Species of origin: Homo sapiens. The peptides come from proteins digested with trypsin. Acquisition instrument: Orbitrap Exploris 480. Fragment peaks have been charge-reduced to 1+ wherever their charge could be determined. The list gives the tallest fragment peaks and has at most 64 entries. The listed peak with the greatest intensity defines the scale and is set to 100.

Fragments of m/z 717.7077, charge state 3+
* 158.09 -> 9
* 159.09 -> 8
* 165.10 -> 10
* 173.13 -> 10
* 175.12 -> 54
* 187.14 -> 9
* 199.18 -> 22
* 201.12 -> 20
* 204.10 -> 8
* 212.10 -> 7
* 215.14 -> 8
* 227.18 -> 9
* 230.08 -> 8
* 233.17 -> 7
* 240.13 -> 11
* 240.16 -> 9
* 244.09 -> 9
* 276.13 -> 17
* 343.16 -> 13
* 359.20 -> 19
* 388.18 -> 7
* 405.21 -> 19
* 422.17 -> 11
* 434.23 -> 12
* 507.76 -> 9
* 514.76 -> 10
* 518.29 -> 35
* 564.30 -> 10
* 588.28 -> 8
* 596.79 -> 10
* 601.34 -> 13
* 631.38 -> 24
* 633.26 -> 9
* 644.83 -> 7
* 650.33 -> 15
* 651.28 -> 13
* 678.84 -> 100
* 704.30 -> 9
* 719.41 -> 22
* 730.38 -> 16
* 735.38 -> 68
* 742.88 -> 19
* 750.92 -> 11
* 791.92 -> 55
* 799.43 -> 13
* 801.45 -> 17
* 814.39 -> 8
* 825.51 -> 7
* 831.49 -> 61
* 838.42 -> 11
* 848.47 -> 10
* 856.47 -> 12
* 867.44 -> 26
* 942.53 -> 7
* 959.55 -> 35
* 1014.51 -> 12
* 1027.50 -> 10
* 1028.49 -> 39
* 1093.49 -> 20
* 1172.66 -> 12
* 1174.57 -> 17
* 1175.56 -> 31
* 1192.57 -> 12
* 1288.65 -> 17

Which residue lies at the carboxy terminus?
Arginine, i.e. R.

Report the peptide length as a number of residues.
18 residues.

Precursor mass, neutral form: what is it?
The expression (m/z − 1.00728) × 3 evaluates to 2150.101 Da.

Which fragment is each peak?
158.09 is y1-NH3, 175.12 is y1, 388.18 is y3-NH3, 405.21 is y3, 422.17 is b3, 518.29 is y4, 596.79 is b10 2+, 631.38 is y5, 633.26 is b5-H2O, 651.28 is b5, 704.30 is b6-H2O, 750.92 is y13 2+, 801.45 is y14 2+, 831.49 is y7, 856.47 is y15-H2O 2+, 942.53 is y8-NH3, 959.55 is y8, 1093.49 is b9, 1172.66 is y10, 1192.57 is b10

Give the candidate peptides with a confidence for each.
{"[-17.0265]-QYFQTAEKNVQLSLLTER": 0.99}

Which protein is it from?
Double-strand break repair protein MRE11 (MRE11, P49959), residues 435 to 452.

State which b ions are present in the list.
b3, b5, b9 and b10.